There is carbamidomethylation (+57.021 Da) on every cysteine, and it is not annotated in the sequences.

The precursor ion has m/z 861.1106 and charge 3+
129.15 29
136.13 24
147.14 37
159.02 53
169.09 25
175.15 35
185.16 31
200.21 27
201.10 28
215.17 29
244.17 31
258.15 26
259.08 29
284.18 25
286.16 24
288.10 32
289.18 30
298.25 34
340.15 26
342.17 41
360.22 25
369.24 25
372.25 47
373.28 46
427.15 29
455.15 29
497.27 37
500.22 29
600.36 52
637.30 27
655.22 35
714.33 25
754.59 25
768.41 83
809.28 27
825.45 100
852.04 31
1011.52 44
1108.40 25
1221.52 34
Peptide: EETITVTAAPAAQESAWGPAPTIAAK
Posterior probability: 90%
PTMs: none
Elemental formula: C114H181N29O39
Mass error: +1.1 ppm
Bond coverage: 9 of 25
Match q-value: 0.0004
Residues whose order the peaks leave open: I4-A12, Q13-A16, P19-A20, P21-I23
Matched peaks: 825.45 -> y9; 768.41 -> y8; 159.02 -> W immonium; 600.36 -> y6; 1011.52 -> y10; 147.14 -> y1; 289.18 -> y3; 455.15 -> b4-H2O; 129.15 -> y1-H2O; 259.08 -> b2; 201.10 -> y2-NH3; 200.21 -> y2-H2O; 714.33 -> y14 2+; 360.22 -> b3

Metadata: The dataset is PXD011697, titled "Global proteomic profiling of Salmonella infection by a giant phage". The origin of the sample is Salmonella phage SPN3US. Sample conditions: material: cells; medium: M9CA medium with glucose. Proteins were subjected to digestion with trypsin. The instrument used was Orbitrap Fusion Lumos. Expect fragment mass errors of up to 0.5 m/z.